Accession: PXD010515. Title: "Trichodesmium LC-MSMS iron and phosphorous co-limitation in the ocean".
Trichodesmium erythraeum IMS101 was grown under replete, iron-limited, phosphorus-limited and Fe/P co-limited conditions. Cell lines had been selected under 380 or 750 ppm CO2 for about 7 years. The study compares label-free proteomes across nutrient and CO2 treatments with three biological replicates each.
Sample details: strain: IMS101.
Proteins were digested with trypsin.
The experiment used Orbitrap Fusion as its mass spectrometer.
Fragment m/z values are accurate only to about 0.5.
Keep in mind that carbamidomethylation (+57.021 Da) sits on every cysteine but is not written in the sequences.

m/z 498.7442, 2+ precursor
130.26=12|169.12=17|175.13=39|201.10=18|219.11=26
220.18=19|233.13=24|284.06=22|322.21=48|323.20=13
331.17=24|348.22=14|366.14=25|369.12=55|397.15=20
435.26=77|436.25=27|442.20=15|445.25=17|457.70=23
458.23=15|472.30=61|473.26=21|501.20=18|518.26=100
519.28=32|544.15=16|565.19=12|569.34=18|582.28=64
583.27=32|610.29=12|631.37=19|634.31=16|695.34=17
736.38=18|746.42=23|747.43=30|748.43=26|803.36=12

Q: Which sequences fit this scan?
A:
1) EGDIM(ox)LFR (prob. 0.99)

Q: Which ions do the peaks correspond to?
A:
b2-H2O+	169.12
y1+	175.13
b3-H2O+	284.06
y2+	322.21
y5++	348.22
b4-H2O+	397.15
y3+	435.26
y3+ iso1	436.25
b5-H2O+	544.15
y4-NH3+	565.19
y4+	582.28
y4+ iso1	583.27
y5+	695.34